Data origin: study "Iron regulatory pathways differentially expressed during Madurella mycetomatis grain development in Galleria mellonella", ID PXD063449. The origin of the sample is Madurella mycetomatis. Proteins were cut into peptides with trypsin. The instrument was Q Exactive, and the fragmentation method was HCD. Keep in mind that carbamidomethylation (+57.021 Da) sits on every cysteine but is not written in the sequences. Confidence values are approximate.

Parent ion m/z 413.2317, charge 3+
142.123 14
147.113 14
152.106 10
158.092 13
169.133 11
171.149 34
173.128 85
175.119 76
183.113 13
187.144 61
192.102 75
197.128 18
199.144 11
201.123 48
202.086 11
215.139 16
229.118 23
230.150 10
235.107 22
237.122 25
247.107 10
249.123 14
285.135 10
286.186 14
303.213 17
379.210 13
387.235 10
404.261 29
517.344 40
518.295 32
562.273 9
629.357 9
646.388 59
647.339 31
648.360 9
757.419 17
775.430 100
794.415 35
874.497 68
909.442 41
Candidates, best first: {"YTVVEELTKR": "very high"}
PTMs: none; Precursor error: +1.5 ppm; Explained intensity: 71%; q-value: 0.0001; Protein's organism: Madurella mycetomatis; Observed mass: 1236.673 Da
What each peak is: 175.119 y1; 303.213 y2; 404.261 y3; 517.344 y4; 646.388 y5; 775.430 y6; 874.497 y7; 158.092 y1-17; 286.186 y2-17; 387.235 y3-17; 629.357 y5-17; 757.419 y6-18; 379.210 y6-18^2; 247.107 b2-18; 237.122 a2; 171.149 int VV-28; 173.128 int TV-28; 183.113 int TV-18; 187.144 int LT-28; 197.128 int LT-18; 199.144 int VV; 201.123 int TV; 215.139 int LT; 229.118 int VE; 230.150 int TK